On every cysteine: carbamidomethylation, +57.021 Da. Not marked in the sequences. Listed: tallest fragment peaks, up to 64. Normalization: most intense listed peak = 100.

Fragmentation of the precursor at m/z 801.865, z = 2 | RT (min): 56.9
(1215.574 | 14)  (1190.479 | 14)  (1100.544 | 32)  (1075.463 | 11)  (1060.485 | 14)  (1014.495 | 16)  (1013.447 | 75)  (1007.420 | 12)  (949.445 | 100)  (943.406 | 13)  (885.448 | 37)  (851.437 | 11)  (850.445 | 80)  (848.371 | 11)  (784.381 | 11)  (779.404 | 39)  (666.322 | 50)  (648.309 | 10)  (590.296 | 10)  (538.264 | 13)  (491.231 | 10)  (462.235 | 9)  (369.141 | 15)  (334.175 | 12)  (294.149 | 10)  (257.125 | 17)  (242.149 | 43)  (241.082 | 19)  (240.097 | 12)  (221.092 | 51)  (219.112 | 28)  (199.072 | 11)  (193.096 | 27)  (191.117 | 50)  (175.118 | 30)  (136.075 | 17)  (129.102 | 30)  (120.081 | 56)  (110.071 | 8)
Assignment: EEQDSYAIQSFER selected as M+1
Conf.: 90%
Elemental formula: C68H100N18O27; Monoisotopic mass: 1600.7005 Da; Bonds covered: 7 of 12; Neutral mass: 1601.715 Da (M+1 peak); Order taken from the database: E1-Q3, S5-Y6, S10-E12
Labelled peaks: 120.081 -> imm(F) | 136.075 -> imm(Y) | 175.118 -> y1 | 241.082 -> b2-H2O | 369.141 -> b3-H2O | 538.264 -> y4 | 648.309 -> y5-H2O | 666.322 -> y5 | 779.404 -> y6 | 850.445 -> y7 | 1100.544 -> y9 | 1215.574 -> y10
Another precursor seems to contribute: GYLQQPDFVNM[+15.9949]M[+15.9949]K (2+), giving 221.092 -> b2 | 294.149 -> y2 | 334.175 -> b3 | 462.235 -> b4 | 590.296 -> b5 | 949.445 -> b8 | 1013.447 -> y8

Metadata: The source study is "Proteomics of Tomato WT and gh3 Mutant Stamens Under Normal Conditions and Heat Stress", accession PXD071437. Species: Solanum lycopersicum. Recorded for this sample: strain: Micro-Tom; material: stamens from 10 mm floral buds. Peptides were produced with trypsin as the protease. Instrument: Q Exactive.